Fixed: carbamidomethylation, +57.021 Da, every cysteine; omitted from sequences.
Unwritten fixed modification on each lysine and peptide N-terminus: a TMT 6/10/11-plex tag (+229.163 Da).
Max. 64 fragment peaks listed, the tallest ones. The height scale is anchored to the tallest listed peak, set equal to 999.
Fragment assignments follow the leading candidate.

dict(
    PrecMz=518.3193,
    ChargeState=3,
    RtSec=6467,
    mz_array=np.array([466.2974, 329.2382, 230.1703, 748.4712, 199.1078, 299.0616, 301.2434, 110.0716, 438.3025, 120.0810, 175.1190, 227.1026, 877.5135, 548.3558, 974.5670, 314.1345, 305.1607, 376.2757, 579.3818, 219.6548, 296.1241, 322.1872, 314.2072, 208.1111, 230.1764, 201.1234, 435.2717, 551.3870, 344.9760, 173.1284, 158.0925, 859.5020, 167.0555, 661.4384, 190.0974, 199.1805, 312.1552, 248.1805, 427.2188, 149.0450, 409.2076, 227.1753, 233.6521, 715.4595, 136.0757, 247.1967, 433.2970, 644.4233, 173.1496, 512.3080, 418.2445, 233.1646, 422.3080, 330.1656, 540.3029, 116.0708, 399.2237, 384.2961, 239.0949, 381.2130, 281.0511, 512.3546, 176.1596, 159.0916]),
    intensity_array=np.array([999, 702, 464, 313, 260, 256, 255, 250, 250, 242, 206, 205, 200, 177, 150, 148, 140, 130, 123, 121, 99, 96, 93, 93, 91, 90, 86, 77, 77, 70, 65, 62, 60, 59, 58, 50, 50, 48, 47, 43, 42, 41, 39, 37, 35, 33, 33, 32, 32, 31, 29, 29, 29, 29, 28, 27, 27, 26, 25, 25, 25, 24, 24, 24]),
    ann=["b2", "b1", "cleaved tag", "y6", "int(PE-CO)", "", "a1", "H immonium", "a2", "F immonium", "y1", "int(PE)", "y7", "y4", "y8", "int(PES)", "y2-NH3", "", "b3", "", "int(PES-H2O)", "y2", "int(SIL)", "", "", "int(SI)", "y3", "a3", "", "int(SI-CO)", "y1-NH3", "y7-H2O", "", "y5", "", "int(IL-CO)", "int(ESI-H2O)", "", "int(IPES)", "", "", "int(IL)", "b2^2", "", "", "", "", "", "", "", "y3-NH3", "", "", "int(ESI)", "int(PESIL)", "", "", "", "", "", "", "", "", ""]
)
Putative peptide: VHIPESILIFR 0.99
Theoretical neutral mass: 1551.9340 Da
Cleavages seen: 10 of 10
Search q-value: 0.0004
Measured neutral mass: 1551.936 Da
Order taken from the database: none

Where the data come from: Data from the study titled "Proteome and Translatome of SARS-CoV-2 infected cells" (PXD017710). The sample originates from Homo sapiens. The sample: run type: fraction series; material: cells; fraction: 7. The sample was digested using trypsin. Instrument and fragmentation method: Q Exactive HF, HCD.